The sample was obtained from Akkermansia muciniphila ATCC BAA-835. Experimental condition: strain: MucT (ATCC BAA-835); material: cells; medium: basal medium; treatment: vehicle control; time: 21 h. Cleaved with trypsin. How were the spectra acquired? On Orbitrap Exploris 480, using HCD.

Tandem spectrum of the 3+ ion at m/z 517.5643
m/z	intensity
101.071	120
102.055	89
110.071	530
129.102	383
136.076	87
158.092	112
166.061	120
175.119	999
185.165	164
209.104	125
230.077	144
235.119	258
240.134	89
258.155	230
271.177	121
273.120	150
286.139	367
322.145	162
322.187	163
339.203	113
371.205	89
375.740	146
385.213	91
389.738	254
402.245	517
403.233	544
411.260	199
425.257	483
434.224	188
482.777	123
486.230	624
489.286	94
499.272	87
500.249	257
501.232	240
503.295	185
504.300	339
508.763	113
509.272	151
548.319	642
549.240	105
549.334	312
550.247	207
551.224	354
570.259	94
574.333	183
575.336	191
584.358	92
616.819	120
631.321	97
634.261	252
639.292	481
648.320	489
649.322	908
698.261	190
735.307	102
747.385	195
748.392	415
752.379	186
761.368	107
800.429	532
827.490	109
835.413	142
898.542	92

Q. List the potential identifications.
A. IAHMGELTM[Oxidation]NDM[Oxidation]R
Reliability: very strong

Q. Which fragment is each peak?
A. 102.055 is imm(E), 110.071 is imm(H), 158.092 is y1-NH3, 175.119 is y1, 258.155 is y2-CH4SO, 322.187 is b3, 549.240 is b10-NH3++, 551.224 is y4, 634.261 is y5-CH4SO, 639.292 is b6, 698.261 is y5, 735.307 is y6-CH4SO, 752.379 is b7, 835.413 is b8-H2O
Likely co-fragmented peptide: GDLVVDSAEK, charge 2, m/z 516.76; its peaks: 286.139 is b3, 434.224 is y4, 648.320 is y6, 747.385 is y7